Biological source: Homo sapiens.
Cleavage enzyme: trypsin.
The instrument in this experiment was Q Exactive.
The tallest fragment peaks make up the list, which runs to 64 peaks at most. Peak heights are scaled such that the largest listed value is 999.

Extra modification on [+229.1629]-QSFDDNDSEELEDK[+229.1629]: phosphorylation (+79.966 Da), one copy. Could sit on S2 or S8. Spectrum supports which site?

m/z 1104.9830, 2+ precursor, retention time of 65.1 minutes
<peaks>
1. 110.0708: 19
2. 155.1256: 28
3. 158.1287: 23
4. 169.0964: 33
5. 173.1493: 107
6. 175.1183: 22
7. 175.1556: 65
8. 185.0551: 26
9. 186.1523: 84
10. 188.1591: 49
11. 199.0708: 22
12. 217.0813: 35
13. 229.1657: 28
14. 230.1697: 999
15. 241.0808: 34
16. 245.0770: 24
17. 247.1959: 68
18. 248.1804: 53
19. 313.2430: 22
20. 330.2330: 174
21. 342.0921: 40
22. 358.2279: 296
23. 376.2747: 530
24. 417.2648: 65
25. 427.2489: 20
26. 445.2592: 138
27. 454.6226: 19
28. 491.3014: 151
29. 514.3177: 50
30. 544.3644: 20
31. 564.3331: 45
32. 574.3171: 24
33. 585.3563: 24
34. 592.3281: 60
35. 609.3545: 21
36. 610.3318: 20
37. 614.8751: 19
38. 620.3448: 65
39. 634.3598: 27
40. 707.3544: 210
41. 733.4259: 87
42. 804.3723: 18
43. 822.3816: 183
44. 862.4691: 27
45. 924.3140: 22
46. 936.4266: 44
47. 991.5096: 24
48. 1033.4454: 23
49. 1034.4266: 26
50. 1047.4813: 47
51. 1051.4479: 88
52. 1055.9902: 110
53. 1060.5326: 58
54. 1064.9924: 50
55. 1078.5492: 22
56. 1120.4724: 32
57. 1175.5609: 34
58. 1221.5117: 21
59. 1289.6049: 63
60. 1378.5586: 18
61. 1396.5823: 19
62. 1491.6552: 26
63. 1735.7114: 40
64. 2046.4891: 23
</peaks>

For b2 at 445.2592, b4 at 707.3544 and b5 at 822.3816, S8 gives a match and placement on S2 gives none. The residue carrying it is S8: [+229.1629]-QSFDDNDS[+79.9663]EELEDK[+229.1629].

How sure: very strong, 99%
Fragment annotation:
* 230.1697 = intact tag
* 376.2747 = y1
* 358.2279 = b1
* 707.3544 = b4
* 822.3816 = b5
* 330.2330 = a1
* 491.3014 = y2
* 445.2592 = b2
* 1055.9902 = precursor-H3PO4++
* 1051.4479 = b7
* 733.4259 = y4
* 417.2648 = a2
* 620.3448 = y3
* 1289.6049 = y9-H3PO4
* 592.3281 = b3
* 1060.5326 = y7-H3PO4
* 564.3331 = a3
* 936.4266 = b6
* 1735.7114 = b13-H3PO4
* 217.0813 = ED-CO internal
* 1175.5609 = y8-H3PO4
* 1120.4724 = b8-H3PO4
* 862.4691 = y5
* 1034.4266 = b7-NH3
* 574.3171 = b3-H2O
* 245.0770 = ED internal
* 991.5096 = y6
* 1033.4454 = b7-H2O
* 427.2489 = b2-H2O
* 804.3723 = b5-H2O
* 1378.5586 = b10-H3PO4